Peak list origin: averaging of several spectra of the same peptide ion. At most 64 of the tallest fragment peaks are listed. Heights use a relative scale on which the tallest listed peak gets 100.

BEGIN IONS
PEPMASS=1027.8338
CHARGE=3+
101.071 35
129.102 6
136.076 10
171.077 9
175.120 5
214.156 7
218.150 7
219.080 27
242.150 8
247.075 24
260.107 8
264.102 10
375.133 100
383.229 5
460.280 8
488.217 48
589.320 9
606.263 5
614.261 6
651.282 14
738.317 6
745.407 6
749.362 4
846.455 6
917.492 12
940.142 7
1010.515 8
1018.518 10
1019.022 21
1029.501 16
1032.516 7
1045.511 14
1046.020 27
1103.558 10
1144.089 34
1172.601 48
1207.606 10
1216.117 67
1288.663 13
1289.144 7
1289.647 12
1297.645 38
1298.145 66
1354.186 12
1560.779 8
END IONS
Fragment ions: {"218.150": "y2 +AK", "460.280": "y4 +LE", "589.320": "y5 +E", "745.407": "y7 +GV", "846.455": "y8 +T", "917.492": "y9 +A", "1032.516": "y10 +D", "1103.558": "y11 +A", "1288.663": "y13 +GK", "1560.779": "y16 +SNA", "1046.020": "y21²⁺", "1144.089": "y23²⁺ +PV", "1172.601": "y24²⁺ +G", "1216.117": "y25²⁺ +S", "1297.645": "y26²⁺ +Y", "1354.186": "y27²⁺ +L", "247.075": "b2 +DM", "375.133": "b3 +Q", "488.217": "b4 +L", "651.282": "b5 +Y", "738.317": "b6 +S", "129.102": "y1-H2O", "1207.606": "y25-NH3²⁺", "1289.144": "y26-NH3²⁺", "219.080": "a2", "214.156": "internal QL-CO", "242.150": "internal QL", "260.107": "internal MQ", "101.071": "imm Q", "136.076": "imm Y", "1289.647": "y26-NH3²⁺ iso1", "1298.145": "y26²⁺ iso1"}
Candidate peptides:
* DMQLYSGPVGMQTLSNAGKADATGVELEAK, probability 0.99
Modified residues: none | Formula: C130H213N35O47S2 | Calculated mass: 3080.4795 Da | Share of listed intensity explained: 85%

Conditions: Sample organism: Escherichia coli. Fragmentation technique: HCD.